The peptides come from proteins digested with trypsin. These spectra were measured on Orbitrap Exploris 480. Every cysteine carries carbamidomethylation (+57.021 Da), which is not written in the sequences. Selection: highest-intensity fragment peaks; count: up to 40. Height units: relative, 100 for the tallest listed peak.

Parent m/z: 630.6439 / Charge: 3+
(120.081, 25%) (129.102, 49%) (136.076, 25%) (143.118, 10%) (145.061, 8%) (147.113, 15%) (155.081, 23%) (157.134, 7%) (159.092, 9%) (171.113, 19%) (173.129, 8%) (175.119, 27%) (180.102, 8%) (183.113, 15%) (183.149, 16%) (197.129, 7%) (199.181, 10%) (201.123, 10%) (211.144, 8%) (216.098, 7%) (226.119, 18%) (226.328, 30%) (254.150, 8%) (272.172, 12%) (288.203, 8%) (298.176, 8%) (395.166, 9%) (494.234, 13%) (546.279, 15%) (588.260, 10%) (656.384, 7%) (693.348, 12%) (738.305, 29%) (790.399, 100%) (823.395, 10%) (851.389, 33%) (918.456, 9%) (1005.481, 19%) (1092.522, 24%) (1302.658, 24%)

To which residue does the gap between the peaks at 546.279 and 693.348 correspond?
A residue mass of 147.068, that of phenylalanine (F), matches the observed gap of 147.069.

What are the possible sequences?
LGSGSADPLSSQPFSFHR (almost certain)

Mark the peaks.
120.081 imm F; 143.118 a2+; 145.061 GS internal; 171.113 b2+; 173.129 LS-CO internal; 175.119 y1+; 183.113 LS-H2O internal; 183.149 PL-CO internal; 201.123 LS internal; 211.144 PL internal; 216.098 SQ internal; 226.119 QP internal; 298.176 PLS internal; 546.279 y4+; 588.260 b7+; 693.348 y5+; 790.399 y6+; 918.456 y7+; 1005.481 y8+; 1092.522 y9+; 1302.658 y11+